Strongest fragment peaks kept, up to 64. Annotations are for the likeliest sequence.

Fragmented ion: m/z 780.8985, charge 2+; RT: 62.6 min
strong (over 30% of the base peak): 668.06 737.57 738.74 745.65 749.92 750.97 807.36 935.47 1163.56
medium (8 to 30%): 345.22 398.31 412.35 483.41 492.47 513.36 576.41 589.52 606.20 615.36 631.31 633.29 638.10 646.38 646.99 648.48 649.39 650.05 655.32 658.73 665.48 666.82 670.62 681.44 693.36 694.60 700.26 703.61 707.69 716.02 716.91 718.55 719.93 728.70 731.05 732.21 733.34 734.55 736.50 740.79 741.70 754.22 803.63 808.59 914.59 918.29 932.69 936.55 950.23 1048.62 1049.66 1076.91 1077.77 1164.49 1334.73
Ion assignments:
- 345.22: y3-H2O
- 398.31: b3
- 513.36: b4
- 606.20: y5
- 668.06: y11++
- 693.36: y6
- 736.50: b6-H2O
- 807.36: y7
- 935.47: y8
- 936.55: y8 13C
- 1048.62: y9
- 1049.66: y9 13C
- 1163.56: y10
- 1164.49: y10 13C
- 1334.73: y11
Top candidate: LLK[Carbamyl]DLQNSNEESK
Confidence: 0.85
Modifications: carbamylation on K3
Monoisotopic mass: 1559.7791 Da
Share of listed intensity explained: 28%
Bond coverage: 7 of 12
Neutral mass: 1559.782 Da

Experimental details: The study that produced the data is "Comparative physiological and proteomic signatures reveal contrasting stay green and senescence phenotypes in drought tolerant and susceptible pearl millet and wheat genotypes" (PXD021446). The study's record names Triticum aestivum and [Pennisetum] glaucum subsp. monodii. Sample conditions: extract: total protein, SDS-PAGE pre-fractionated, in-gel tryptic digest. The enzyme used for digestion was trypsin. Fragment spectra were generated by CID and measured on LTQ Orbitrap Elite. Expect fragment mass errors of up to 0.5 m/z.